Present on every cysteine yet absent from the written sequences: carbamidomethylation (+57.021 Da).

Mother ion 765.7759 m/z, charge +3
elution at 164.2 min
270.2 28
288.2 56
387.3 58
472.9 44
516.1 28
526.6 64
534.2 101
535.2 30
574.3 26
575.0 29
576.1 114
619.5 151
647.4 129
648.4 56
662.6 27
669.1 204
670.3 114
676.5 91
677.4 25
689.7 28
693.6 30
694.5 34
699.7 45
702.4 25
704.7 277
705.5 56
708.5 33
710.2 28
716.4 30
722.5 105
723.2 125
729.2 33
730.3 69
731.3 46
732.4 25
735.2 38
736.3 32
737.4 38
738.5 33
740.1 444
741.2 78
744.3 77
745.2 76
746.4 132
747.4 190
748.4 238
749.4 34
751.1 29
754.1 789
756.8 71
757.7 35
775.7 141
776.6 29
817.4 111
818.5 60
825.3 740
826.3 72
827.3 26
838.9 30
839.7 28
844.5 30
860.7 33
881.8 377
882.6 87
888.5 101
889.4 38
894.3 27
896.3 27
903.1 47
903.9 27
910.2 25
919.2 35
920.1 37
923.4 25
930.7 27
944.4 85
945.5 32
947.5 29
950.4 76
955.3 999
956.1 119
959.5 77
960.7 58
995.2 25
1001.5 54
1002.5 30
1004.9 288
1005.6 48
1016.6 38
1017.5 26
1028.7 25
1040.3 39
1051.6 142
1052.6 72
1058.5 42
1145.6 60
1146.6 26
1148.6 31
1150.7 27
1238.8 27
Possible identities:
1. (ac)-SSAVM(ox)IVAAAVSVPFIAILLHK [almost certain, 99%]
Modified residues: acetylation on the N-terminus and oxidation on M5
Molecular formula: C107H179N25O28S
Error: -0.6 ppm
Matched intensity: 57%
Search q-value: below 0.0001
From protein: Glycosyltransferase 2-like domain-containing protein (A0A8W8LL96)
Order taken from the database: S2-A3, P14-I16, A17-K22
Peaks accounted for:
b(3): 288.2
b(4): 387.3
b(5): 534.2
b(5) iso1: 535.2
y(10)^2: 576.1
y(11)^2: 619.5
b(6): 647.4
b(6) iso1: 648.4
y(12)^2: 669.1
y(6)-18: 676.5
y(6): 694.5
y(13)^2: 704.7
y(21)^3: 723.2
y(14)^2: 740.1
b(7): 746.4
y(15)^2: 775.7
b(8): 817.4
b(8) iso1: 818.5
y(16)^2: 825.3
y(17)^2: 881.8
b(9): 888.5
b(9) iso1: 889.4
y(18)^2: 955.3
b(10): 959.5
b(10) iso1: 960.7
y(19)^2: 1004.9
y(9): 1051.6
y(9) iso1: 1052.6
b(12): 1145.6
b(12) iso1: 1146.6
y(10): 1150.7

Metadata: The origin of the sample is Magallana gigas. Sample details: material: gill mitochondria; extract: phosphoprotein-enriched mitochondrial proteins. Cleaved with trypsin. Fragmentation method: CID. The fragment scans are low resolution (about ±0.5 m/z).